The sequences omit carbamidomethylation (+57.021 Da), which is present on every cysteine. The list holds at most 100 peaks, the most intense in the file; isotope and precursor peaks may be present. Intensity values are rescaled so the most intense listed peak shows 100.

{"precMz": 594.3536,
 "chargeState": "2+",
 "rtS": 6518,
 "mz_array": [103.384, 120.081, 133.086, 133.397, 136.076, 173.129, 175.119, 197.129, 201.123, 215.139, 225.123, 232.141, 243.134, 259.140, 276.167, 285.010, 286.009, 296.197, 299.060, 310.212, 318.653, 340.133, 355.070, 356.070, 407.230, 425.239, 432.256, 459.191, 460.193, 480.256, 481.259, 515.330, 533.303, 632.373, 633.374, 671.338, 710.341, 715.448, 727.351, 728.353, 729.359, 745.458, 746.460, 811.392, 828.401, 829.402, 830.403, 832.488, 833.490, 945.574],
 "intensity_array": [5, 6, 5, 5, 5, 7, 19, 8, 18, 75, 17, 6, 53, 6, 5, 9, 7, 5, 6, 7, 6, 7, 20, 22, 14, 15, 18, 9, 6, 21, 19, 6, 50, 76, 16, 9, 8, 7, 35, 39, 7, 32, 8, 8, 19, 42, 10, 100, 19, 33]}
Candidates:
1. ELISIVTSLGR, probability 99%
Modifications: none
Calculated mass: 1186.6921 Da
Share of listed intensity explained: 59%
Protein match: Hemicentin-1 (HMCN1, A0A2B4SKM3)
Location: 705-715
Organism: Stylophora pistillata
Precursor neutral mass: 1186.693 Da
Order not fixed by the main ion series: E1-L2, S8-L9
Annotation: internal IS-CO (173.13); y1 (175.12); internal IS (201.12); a2 (215.14); b2-H2O (225.12); y2 (232.14); b2 (243.13); b4-H2O (425.24); y4 (432.26); y5 (533.30); y6 (632.37); y6 isotope (633.37); y7 (745.46); y7 isotope (746.46); y8 (832.49); y8 isotope (833.49); y9 (945.57)

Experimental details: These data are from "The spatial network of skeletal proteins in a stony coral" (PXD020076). Sample origin: Stylophora pistillata. Experimental condition: material: skeleton (cleaned skeletal powder); treatment: BS3 cross-linking; extract: EDTA-soluble skeletal organic matrix. Cleavage enzyme: trypsin. Instrument used: Q Exactive HF.